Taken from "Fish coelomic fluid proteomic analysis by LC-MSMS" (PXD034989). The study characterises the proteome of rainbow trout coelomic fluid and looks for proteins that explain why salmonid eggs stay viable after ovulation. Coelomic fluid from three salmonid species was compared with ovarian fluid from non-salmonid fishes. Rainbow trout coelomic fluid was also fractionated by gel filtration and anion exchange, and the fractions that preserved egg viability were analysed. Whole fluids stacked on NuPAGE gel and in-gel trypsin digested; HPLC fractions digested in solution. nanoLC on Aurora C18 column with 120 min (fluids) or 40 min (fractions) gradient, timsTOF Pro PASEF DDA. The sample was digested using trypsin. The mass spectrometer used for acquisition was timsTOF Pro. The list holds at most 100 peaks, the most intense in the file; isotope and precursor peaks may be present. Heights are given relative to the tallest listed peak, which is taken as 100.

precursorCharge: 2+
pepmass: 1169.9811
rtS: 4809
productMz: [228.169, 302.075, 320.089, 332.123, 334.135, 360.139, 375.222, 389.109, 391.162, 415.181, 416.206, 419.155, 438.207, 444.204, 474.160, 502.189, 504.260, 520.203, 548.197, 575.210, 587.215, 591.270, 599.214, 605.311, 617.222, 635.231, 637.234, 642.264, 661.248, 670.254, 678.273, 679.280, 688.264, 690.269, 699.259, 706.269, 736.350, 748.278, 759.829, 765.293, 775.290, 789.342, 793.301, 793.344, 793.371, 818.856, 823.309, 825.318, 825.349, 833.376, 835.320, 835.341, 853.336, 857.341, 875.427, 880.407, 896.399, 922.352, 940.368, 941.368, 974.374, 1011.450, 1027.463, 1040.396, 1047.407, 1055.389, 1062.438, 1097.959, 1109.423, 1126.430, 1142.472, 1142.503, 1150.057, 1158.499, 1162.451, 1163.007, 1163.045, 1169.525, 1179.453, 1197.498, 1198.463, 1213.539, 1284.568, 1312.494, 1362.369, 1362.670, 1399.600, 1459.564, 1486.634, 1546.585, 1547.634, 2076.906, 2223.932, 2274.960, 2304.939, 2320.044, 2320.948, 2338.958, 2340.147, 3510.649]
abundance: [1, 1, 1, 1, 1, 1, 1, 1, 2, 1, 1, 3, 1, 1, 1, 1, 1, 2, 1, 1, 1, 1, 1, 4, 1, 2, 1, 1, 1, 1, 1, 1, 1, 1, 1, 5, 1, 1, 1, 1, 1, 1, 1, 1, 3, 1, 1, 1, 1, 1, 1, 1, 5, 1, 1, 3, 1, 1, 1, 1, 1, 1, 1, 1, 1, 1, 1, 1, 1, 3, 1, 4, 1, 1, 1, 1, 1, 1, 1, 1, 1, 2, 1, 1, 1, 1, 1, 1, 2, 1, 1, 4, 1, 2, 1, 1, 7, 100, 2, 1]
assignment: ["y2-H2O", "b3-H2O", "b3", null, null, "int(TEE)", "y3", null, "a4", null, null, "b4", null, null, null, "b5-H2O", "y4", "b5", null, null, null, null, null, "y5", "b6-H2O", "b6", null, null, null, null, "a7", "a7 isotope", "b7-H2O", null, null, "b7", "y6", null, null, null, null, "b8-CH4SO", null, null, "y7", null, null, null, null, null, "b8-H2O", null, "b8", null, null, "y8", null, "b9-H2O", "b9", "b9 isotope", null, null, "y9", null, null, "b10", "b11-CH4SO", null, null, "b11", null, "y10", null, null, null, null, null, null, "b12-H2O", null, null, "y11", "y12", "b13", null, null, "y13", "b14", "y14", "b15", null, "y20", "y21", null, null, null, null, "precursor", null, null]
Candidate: DM[+15.9949]GVTDAFSDAADFSGMTEEVK
Conf.: firm
Modifications: oxidation on M2; Calculated monoisotopic mass: 2337.9617 Da; Explained intensity: 83%; Measured neutral mass: 2337.948 Da